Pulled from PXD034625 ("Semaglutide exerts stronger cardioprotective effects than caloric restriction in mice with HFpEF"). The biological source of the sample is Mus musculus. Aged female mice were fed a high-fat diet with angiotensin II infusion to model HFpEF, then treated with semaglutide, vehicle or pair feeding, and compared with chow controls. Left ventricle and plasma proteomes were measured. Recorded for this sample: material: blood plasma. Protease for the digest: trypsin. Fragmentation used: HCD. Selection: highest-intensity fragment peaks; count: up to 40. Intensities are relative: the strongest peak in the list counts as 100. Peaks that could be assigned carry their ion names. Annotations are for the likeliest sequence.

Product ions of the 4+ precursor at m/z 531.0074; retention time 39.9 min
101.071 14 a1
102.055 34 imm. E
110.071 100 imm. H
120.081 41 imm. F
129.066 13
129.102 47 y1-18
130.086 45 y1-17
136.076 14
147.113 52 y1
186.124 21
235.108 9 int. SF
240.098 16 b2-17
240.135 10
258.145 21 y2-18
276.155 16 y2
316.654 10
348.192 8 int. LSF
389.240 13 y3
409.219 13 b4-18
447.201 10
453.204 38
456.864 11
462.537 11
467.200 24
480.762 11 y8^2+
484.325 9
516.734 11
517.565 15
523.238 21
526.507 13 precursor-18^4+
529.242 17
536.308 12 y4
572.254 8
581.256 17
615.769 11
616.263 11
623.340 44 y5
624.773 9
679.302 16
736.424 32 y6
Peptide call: QQLGPNSGEVESHLSFLEK, carrying a sodium ion in place of a proton (+21.982 Da) at an undetermined site
How sure: tentative, 40%
Could also be: none
Neutral mass: 2120.000 Da